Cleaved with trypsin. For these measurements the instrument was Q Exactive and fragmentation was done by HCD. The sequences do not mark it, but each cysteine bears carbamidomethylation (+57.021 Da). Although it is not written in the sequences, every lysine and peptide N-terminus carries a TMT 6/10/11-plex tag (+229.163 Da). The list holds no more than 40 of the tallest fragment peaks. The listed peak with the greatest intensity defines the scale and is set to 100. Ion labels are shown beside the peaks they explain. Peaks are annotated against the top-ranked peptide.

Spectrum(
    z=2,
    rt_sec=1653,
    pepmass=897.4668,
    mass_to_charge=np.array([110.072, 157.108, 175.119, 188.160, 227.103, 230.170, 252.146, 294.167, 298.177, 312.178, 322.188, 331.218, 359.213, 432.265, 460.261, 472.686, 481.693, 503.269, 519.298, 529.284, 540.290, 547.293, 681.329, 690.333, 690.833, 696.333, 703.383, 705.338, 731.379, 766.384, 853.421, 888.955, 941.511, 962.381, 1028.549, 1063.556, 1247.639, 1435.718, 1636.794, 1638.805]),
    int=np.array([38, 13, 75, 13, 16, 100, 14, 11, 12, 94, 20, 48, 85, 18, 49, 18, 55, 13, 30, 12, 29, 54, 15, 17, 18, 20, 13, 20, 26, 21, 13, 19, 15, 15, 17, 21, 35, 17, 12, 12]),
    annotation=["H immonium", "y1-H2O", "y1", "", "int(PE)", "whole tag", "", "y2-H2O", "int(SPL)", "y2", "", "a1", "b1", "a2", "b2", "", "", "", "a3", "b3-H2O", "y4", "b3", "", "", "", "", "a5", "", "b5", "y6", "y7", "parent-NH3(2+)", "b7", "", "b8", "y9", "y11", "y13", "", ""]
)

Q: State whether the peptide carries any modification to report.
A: No reportable modification.

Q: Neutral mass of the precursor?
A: 1792.919 Da, from (m/z − 1.00728) × 2.

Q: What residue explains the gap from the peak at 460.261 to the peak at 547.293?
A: Gap of 87.032 observed, consistent with residue mass 87.032 for serine (S).

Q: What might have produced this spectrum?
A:
- ETSPSPLSPEVEHR [0.99]

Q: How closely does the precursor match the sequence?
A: +1.8 ppm, based on a calculated m/z of 897.4652.

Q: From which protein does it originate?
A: Cardiomyopathy-associated protein 5 (Cmya5, Q70KF4), residues 765 to 778.